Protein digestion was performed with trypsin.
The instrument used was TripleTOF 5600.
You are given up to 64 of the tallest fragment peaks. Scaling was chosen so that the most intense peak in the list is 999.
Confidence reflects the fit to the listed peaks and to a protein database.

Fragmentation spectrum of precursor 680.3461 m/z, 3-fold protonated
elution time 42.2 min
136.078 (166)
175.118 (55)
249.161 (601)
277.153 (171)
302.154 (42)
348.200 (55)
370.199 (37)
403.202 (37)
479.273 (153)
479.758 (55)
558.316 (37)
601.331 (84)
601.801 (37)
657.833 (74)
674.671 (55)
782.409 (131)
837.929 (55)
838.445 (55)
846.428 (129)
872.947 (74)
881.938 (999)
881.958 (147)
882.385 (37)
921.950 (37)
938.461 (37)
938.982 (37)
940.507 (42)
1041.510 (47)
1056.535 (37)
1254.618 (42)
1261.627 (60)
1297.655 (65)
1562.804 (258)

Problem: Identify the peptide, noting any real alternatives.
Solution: YIAETFLEDAREVNNVR
Reliability: 0.99

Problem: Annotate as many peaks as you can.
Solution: 136.078 Y immonium | 175.118 y1 | 249.161 a2 | 277.153 b2 | 479.273 y8²⁺ | 601.331 y5 | 657.833 y11²⁺ | 674.671 parent-NH3³⁺ | 838.445 b7 | 846.428 y14²⁺ | 872.947 y15-H2O²⁺ | 881.938 y15²⁺ | 940.507 y8-NH3 | 1297.655 y11-NH3 | 1562.804 y13